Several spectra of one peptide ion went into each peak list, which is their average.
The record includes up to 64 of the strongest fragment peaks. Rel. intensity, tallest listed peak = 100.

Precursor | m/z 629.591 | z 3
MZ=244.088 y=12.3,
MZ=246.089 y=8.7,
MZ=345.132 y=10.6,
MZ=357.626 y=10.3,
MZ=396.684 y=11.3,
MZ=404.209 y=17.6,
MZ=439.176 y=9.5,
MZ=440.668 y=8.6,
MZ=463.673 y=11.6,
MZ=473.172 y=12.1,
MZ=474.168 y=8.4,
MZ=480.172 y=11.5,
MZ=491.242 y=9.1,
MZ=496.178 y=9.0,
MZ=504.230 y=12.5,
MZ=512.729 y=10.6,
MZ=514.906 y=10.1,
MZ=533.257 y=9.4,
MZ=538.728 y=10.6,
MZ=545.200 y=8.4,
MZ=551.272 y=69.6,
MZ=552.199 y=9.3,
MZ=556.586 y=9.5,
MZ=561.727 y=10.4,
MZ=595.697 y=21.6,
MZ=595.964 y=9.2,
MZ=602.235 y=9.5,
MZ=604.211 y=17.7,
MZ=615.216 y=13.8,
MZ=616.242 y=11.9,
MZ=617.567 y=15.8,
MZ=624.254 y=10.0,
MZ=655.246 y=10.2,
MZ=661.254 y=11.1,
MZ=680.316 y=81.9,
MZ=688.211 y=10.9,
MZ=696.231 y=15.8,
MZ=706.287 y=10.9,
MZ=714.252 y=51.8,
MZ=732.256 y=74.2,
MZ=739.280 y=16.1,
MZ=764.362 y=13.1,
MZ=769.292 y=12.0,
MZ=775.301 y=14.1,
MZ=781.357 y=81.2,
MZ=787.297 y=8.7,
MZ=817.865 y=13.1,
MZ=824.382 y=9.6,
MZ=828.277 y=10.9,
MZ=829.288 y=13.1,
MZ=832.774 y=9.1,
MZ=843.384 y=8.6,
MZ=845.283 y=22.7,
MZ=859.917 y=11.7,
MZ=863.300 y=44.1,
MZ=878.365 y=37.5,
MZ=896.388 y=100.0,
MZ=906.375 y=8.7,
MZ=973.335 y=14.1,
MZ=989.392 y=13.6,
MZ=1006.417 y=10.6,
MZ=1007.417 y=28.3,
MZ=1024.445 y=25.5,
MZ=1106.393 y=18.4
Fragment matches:
896.39: y8
680.32: y6
781.36: y7
732.26: b6
551.27: y5
714.25: b6-H2O
863.30: b7
878.37: y8-H2O
1007.42: y9-NH3
1024.45: y9
845.28: b7-H2O
595.70: b10-NH3 2+
1106.39: b9
604.21: b10 2+
404.21: y4
973.34: b8-H2O
244.09: int QD
512.73: y9 2+
345.13: int QDT
1006.42: y9-H2O
357.63: b6-H2O 2+
533.26: y5-H2O
496.18: b8 2+
Possible peptides:
  EKDEDDMQDTEFGEAK (90%)
Elemental formula: C76H115N19O35S; Monoisotopic mass: 1885.7524 Da; Intensity explained: 63%

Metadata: Taxon: Zea mays. Fragmentation technique: CID.